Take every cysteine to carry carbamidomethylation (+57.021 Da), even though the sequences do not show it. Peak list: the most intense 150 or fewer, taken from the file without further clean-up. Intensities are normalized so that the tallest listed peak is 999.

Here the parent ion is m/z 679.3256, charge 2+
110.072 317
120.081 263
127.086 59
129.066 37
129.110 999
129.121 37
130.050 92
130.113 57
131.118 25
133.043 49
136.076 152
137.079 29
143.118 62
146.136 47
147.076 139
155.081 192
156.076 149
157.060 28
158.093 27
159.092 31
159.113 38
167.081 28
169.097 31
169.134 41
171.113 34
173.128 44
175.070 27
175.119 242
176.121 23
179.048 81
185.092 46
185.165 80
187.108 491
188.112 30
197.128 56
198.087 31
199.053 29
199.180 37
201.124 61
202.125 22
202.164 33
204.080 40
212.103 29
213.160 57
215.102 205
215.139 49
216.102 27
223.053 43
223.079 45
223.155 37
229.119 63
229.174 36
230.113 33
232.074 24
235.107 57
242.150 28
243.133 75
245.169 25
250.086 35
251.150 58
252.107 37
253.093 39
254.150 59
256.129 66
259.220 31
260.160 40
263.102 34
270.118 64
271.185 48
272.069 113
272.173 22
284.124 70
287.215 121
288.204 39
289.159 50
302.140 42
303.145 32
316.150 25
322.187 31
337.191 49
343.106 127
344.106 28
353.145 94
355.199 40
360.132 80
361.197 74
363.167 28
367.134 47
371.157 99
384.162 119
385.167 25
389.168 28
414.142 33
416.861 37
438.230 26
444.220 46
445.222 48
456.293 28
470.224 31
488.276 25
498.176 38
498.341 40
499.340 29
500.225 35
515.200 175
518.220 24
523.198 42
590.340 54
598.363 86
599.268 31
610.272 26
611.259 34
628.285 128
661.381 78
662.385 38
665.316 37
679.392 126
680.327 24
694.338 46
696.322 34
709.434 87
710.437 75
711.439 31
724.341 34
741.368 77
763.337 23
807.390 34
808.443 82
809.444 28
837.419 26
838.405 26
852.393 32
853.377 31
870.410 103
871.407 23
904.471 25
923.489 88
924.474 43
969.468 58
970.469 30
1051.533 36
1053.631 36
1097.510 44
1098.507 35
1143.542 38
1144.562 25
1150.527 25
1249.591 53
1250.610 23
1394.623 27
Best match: DVSSVELLMNNH, 0.99
Theoretical neutral mass: 1356.6344 Da
Explained intensity: 28%
Protein match: Spectrin beta chain, non-erythrocytic 1 (SPTBN1, Q01082)
Taxon: Homo sapiens
Precursor neutral mass: 1356.637 Da
Termini: one end was not made by the enzyme
Residues whose order the peaks leave open: D1-V2
Fragment annotation: 187.108 a2; 110.072 H immonium; 215.102 b2; 515.200 y4; 156.076 y1; 628.285 y5; 384.162 y3; 870.410 y7; 371.157 b4-H2O; 360.132 internal MNN; 741.368 y6; 284.124 b3-H2O; 270.118 y2; 969.468 y8; 367.134 y3-NH3; 253.093 y2-NH3; 498.176 y4-NH3; 1143.542 y10; 252.107 y2-H2O; 611.259 y5-NH3; 724.341 y6-NH3; 852.393 y7-H2O; 599.268 b6-H2O; 470.224 b5-H2O; 853.377 y7-NH3; 970.469 y8 M+1; 188.112 a2 M+1; 389.168 b4; 385.167 y3 M+1; 316.150 internal SVE; 871.407 y7 M+1

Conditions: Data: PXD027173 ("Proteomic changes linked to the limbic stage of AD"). Sample species: Homo sapiens. Conditions of this sample: material: brain tissue, entorhinal cortex; clinical group: Alzheimer's disease (Braak stage III-IV); extract: NAS-d3 chemical acetylation, unenriched peptides (global proteome and acetylome). The proteins had been digested by trypsin. Instrument: Q Exactive HF, HCD.